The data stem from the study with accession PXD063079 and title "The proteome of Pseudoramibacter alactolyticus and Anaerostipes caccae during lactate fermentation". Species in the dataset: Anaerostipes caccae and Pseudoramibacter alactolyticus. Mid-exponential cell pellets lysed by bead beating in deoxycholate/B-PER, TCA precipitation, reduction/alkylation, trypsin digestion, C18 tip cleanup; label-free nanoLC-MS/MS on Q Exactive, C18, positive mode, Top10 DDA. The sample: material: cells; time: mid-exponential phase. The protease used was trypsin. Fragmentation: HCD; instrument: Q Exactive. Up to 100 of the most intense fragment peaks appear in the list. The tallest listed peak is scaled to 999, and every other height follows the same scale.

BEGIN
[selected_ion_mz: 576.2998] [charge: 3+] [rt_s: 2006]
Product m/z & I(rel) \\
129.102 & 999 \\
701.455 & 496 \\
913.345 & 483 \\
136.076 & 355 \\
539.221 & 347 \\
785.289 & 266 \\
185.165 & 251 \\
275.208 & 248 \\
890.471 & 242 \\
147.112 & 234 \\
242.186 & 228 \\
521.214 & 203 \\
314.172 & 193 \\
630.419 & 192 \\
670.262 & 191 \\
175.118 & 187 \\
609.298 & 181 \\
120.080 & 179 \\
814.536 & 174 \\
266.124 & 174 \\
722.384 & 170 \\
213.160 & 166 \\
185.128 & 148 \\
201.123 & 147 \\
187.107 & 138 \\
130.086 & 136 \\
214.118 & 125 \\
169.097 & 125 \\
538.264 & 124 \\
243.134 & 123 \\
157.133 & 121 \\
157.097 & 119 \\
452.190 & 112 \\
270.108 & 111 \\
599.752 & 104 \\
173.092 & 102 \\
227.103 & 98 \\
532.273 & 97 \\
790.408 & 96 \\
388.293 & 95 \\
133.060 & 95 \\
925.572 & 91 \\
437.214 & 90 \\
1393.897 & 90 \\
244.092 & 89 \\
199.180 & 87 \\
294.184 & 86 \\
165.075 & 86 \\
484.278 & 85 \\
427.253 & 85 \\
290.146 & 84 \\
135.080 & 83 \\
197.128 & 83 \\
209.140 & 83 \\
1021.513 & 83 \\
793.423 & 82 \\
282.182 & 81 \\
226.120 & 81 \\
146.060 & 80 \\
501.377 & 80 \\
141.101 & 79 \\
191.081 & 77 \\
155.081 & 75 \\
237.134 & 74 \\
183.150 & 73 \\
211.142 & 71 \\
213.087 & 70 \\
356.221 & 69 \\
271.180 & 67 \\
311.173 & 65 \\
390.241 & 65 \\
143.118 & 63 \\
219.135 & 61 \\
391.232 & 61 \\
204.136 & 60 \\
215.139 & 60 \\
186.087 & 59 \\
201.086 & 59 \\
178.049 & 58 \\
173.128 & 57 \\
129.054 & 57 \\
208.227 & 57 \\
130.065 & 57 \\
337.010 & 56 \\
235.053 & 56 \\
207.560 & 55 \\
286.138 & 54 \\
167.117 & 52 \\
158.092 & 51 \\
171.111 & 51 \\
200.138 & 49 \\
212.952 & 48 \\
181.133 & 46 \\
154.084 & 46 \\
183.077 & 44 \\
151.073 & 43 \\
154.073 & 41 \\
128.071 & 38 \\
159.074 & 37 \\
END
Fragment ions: y1-H2O (129.102); y1-NH3 (130.086); y1 (147.112); b3++ (191.081); b2 (266.124); y2 (275.208); internal LAE (314.172); internal EII (356.221); y3 (388.293); internal LAEI (427.253); b4 (452.190); y4 (501.377); b5-H2O (521.214); b5 (539.221); y5 (630.419); b6 (670.262); y6 (701.455); y13-H2O++ (722.384); b7 (785.289); y7 (814.536); b8 (913.345); y8-NH3 (925.572)
Sequence: HQDASMDQLAEIIKK, probability 0.99
PTMs: none
Formula: C73H123N21O25S
Calculated mass: 1725.8720 Da
Intensity explained: 42%
Backbone bonds with an ion: 13 of 14
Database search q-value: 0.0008
Protein: UPF0210 protein HMP0721_0436 (HMP0721_0436, E6MEK3)
Taxon: Pseudoramibacter alactolyticus
Measured neutral mass: 1725.878 Da
Order not shown by the fragments: H1-Q2